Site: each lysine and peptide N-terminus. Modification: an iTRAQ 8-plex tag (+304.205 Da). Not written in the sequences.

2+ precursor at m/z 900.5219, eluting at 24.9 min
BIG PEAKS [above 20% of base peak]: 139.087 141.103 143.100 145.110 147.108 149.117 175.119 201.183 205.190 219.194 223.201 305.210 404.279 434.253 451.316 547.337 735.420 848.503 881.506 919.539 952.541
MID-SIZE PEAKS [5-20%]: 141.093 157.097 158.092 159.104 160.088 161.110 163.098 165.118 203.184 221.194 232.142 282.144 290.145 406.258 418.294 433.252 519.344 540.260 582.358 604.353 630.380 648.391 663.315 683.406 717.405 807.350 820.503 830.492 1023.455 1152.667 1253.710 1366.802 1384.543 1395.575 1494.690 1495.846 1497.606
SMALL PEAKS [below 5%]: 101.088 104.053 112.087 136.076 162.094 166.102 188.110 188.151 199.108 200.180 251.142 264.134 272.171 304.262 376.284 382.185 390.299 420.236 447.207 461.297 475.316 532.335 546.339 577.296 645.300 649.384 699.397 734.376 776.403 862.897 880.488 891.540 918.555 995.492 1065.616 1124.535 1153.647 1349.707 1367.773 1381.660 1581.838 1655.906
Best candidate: EITSLAPTTMK
Chance of being right: 0.99
Modified residues: only the fixed ones | Chemical formula: C65[13C]14H138N18[15N]2O24S | Theoretical neutral mass: 1799.0324 Da | Matched intensity: 40% | Protein match: Beta-actin (A0A3Q1FDL3) | Species: Acanthochromis polyacanthus | Observed mass: 1799.029 Da | Stretches of unproven order: P7-T8
Matched peaks: 104.053 imm M, 305.210 intact tag, 406.258 a1, 434.253 b1, 451.316 y1, 519.344 a2, 547.337 b2, 582.358 y2, 630.380 b3-H2O, 648.391 b3, 683.406 y3, 717.405 b4-H2O, 735.420 b4, 820.503 a5, 830.492 b5-H2O, 848.503 b5, 881.506 y5, 891.540 a6, 919.539 b6, 952.541 y6, 1065.616 y7, 1152.667 y8, 1253.710 y9, 1349.707 b10, 1366.802 y10
Probably mixed in: LGEEFDETTADDR, charge 2, m/z 901.42; its peaks: 175.119 y1, 290.145 y2, 475.316 b2, 807.350 y7, 995.492 b6, 1124.535 b7, 1384.543 y12

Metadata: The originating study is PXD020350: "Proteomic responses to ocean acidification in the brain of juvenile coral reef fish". Species of origin: Acanthochromis polyacanthus. The sample: material: whole brain; time: juvenile, 5 weeks old; extract: protein, tryptic peptides, SCX fractionated; mixed channels: control and elevated CO2 (short-term, long-term, inter-generational) for sensitive and tolerant parental phenotypes. Cleaved with trypsin. Measurements were performed with Q Exactive HF as the instrument.